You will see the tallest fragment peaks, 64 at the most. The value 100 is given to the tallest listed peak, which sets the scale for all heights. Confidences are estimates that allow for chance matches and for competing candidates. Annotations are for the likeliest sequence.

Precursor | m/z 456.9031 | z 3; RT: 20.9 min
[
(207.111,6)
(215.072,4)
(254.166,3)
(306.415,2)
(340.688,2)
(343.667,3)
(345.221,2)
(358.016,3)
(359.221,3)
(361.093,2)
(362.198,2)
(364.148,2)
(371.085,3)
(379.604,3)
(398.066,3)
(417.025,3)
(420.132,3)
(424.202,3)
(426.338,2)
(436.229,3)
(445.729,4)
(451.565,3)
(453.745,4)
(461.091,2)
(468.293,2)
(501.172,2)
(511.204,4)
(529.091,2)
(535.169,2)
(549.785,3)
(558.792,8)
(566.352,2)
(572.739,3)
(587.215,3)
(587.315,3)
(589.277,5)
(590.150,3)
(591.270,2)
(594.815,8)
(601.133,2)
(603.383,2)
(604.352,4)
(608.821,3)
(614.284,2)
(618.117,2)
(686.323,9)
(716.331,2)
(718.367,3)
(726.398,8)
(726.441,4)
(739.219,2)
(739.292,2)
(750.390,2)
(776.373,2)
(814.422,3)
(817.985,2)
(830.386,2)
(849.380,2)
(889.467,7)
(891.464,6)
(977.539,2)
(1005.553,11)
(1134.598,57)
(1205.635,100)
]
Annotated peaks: 587.315 is y6, 453.745 is y8++ +YR, 1005.553 is y9 +V, 1134.598 is y10 +E, 1205.635 is y11 +A, 364.148 is b3 +YAE, 726.398 is y7-NH3, 889.467 is y8-NH3, 558.792 is y10-H2O++, 594.815 is y11-NH3++, 589.277 is b11-NH3++, 207.111 is a2
Peptide: YAEVYRGGNALR
How sure: 90%
Theoretical neutral mass: 1367.6946 Da; Error: -5.2 ppm; Matched intensity: 60%; Cleavages seen: 5 of 11; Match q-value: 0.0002; Source protein: TonB dependent receptor (CCNA_03615, A0A0H3CDK2); Species: Caulobacter vibrioides

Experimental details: The specimen is from Caulobacter vibrioides NA1000. The sample: strain: NA1000; medium: PYE. Cleavage enzyme: trypsin. Run on timsTOF Pro.